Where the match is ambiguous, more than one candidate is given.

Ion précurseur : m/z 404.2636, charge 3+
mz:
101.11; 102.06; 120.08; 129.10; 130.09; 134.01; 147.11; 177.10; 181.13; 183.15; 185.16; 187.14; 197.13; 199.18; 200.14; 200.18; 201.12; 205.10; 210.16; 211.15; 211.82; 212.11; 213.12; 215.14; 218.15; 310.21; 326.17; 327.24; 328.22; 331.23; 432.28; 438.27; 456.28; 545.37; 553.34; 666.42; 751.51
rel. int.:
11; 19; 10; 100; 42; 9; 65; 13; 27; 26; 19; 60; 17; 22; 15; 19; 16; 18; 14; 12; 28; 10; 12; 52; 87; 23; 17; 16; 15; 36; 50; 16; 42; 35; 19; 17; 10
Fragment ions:
- 147.11: y1 +K
- 218.15: y2 +A
- 331.23: y3 +L
- 432.28: y4 +T
- 545.37: y5 +I
- 327.24: b3 +KVV
- 456.28: b4 +E
- 553.34: b5 +P
- 666.42: b6 +L
- 129.10: y1-H2O
- 130.09: y1-NH3
- 200.14: y2-H2O
- 201.12: y2-NH3
- 210.16: b2-H2O
- 211.15: b2-NH3
- 310.21: b3-NH3
- 438.27: b4-H2O
- 101.11: a1
- 200.18: a2
- 187.14: internal-IT-CO
- 197.13: internal-IT-H2O
- 215.14: internal-IT
- 326.17: internal-VEP
- 328.22: internal-LIT
- 102.06: immonium E
Ranking: {"KVVEPLITLAK": 0.99}
Theoretical neutral mass: 1209.7697 Da | Precursor error: -0.6 ppm | Bond coverage: 8 of 10 | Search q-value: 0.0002 | Protein match: Large ribosomal subunit protein bL17 (rplQ, Q0K646) | Protein positions: 46-56 | Organism: Cupriavidus necator | Neutral mass: 1209.769 Da | Order not shown by the fragments: K1-V3

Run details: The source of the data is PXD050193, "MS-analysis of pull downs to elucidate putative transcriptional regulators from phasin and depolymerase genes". Origin (species): Cupriavidus necator H16. Sample conditions: strain: Re2058/pCB113 (derived from H16); material: promoter pull-down eluate from crude protein extract; medium: mineral salts medium with canola oil and urea; treatment: promoter DNA pull-down. Digestion of the proteins employed trypsin. Source instrument: Q Exactive HF. Where isotope peaks gave a fragment's charge, it was converted to its singly charged m/z.